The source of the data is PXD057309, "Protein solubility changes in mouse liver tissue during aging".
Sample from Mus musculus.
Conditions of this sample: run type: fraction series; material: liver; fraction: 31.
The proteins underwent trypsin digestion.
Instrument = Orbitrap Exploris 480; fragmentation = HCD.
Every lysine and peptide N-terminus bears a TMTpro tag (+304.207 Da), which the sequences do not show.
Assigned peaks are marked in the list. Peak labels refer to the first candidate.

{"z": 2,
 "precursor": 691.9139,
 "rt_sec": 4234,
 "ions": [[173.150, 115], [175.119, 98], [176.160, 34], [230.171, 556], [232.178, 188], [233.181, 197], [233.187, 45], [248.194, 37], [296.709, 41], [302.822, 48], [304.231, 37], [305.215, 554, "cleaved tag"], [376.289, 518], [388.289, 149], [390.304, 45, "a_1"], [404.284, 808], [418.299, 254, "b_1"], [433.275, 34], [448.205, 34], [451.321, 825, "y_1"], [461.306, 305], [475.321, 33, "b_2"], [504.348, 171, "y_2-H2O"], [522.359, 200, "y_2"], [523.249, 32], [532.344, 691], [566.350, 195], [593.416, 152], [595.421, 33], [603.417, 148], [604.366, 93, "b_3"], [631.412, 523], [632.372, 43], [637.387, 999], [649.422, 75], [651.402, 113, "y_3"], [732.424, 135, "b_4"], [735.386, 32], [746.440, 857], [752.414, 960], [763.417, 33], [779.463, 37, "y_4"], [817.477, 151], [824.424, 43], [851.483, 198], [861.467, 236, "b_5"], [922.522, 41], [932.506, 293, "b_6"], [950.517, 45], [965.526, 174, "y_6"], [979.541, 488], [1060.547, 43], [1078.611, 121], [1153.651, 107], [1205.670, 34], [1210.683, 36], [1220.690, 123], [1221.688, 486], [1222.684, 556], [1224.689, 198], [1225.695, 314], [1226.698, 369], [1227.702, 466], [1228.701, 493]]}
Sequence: LGEQEAK [confident, 99%]
Formula: C48[13C]14H105N11[15N]4O19
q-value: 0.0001
From protein: Importin subunit alpha-5 (Kpna1, Q60960)
Species: Mus musculus